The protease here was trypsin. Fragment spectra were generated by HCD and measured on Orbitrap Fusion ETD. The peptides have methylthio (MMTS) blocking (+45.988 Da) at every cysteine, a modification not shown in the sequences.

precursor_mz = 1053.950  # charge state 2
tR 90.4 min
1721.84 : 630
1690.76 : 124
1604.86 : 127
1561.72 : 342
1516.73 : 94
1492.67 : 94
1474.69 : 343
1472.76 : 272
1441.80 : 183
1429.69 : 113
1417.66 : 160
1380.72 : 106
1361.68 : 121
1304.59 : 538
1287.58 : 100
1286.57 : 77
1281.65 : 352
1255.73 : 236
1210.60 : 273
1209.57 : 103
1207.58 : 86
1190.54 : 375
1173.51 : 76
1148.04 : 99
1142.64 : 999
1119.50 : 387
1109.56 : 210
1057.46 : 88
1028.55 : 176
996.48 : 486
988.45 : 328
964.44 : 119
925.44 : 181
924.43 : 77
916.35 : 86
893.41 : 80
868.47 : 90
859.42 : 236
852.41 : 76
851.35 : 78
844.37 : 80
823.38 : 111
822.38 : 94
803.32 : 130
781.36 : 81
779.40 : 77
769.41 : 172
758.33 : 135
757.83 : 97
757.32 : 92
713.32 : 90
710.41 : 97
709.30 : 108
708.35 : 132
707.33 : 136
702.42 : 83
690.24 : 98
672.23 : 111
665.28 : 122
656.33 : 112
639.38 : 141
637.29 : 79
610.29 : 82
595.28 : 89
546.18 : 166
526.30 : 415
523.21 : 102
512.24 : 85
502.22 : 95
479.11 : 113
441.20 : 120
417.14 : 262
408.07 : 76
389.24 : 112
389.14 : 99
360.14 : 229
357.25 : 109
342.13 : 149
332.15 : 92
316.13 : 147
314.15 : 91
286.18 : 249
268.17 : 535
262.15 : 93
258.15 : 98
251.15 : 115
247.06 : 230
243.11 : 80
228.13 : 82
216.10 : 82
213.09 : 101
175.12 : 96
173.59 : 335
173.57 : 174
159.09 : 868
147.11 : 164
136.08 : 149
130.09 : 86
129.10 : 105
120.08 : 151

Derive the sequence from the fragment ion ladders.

The precursor sits at m/z 1053.950 with charge 2+, so the neutral mass is 2105.885 Da.

y series, read from the C-terminus, starting from water plus a proton (19.018):
y1 147.11: +128.09 = K
y3 389.24: +242.13 = maybe E + L/I, or K + N; order not shown
y4 526.30: +137.06 = H
y5 639.38: +113.08 = L/I
y6 710.41: +71.03 = A
y7 859.42: +149.01 = C(+45.99)
y9 1119.50: +260.08 = maybe E + M; order not shown
y10 1190.54: +71.04 = A
y11 1304.59: +114.05 = N
y12 1417.66: +113.07 = L/I
y13 1474.69: +57.03 = G
y14 1561.72: +87.03 = S
y15 1690.76: +129.04 = E
Delta (MH+ - last y): 416.13 = a gap (residues unknown)

b series, N-terminal end first, starting from the mass of a proton (1.007):
b? 417.14: +416.13 = a gap (residues unknown)
b? 546.18: +129.04 = E
b? 690.24: +144.06 = maybe G + S; order not shown
b? 803.32: +113.08 = L/I

From these steps alone: <gap 416.13>ESGLNA<gap 260.08>CALH<gap 242.13>K. Mass does not tell L from I, so L stands for either.

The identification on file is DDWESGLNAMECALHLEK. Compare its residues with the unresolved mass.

416.13: DDW, 416.133 by calculation
260.08: ME, 260.083 by calculation
242.13: LE, 242.127 by calculation
Total: 2105.886 Da calculated, 2105.885 Da from the precursor.

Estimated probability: 99%
Ions assigned:
159.09,Imm-W
1304.59,y11
526.30,y4
1119.50,y9
1190.54,y10
1474.69,y13
1561.72,y14
417.14,b3
859.42,y7
546.18,b4
147.11,y1
1417.66,y12
639.38,y5
803.32,b7
1690.76,y15
389.24,y3
672.23,b6-H2O
129.10,y1-H2O
1287.58,y11-H2O isotope
258.15,y2-H2O
690.24,b6
710.41,y6
130.09,y1-NH3
781.36,y14++
1286.57,y11-H2O
1173.51,y10-NH3
Further peaks fit a co-eluting peptide: VSVVPDEVATIASEVNSFSR (2+), giving y1 175.12, y2 262.15, b3 286.18, y5 610.29, y8 925.44, y9 996.48, y10 1109.56, y12 1281.65, y13 1380.72, y16 1721.84